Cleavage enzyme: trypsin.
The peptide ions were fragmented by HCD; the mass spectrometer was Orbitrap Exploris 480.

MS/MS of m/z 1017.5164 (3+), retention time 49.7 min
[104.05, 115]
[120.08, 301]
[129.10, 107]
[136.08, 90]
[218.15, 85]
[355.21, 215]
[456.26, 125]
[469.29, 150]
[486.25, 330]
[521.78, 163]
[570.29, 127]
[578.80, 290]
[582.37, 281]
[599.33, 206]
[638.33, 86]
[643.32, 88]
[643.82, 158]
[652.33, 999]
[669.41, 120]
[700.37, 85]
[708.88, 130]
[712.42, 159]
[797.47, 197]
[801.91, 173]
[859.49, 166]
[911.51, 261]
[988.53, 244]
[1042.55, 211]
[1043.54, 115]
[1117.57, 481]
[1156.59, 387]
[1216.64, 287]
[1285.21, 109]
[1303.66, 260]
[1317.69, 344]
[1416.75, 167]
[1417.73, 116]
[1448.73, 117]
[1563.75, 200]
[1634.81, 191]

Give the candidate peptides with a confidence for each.
RIAQLSQNMNFLADMTVEEFLIMHAK
Chance of being right: 0.99

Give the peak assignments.
218.15 is y2; 355.21 is y3; 486.25 is y4; 599.33 is y5; 712.42 is y6; 859.49 is y7; 988.53 is y8; 1117.57 is y9; 1216.64 is y10; 1317.69 is y11; 1448.73 is y12; 1563.75 is y13; 1634.81 is y14; 469.29 is b4; 582.37 is b5; 669.41 is b6; 797.47 is b7; 911.51 is b8; 456.26 is b8 2+; 1042.55 is b9; 521.78 is b9 2+; 1156.59 is b10; 578.80 is b10 2+; 1303.66 is b11; 652.33 is b11 2+; 1416.75 is b12; 708.88 is b12 2+; 801.91 is b14 2+; 129.10 is y1-H2O; 570.29 is b10-NH3 2+; 643.32 is b11-H2O 2+; 643.82 is b11-NH3 2+; 700.37 is b12-NH3 2+; 104.05 is imm M; 120.08 is imm F

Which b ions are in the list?
b4, b5, b6, b7, b8, b9, b10, b11, b12 and b14.

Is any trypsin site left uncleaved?
The sequence shows 1: after R1.

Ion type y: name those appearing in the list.
y2, y3, y4, y5, y6, y7, y8, y9, y10, y11, y12, y13 and y14.

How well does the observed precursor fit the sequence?
Since the calculated m/z is 1017.5135, the error works out to +2.8 ppm.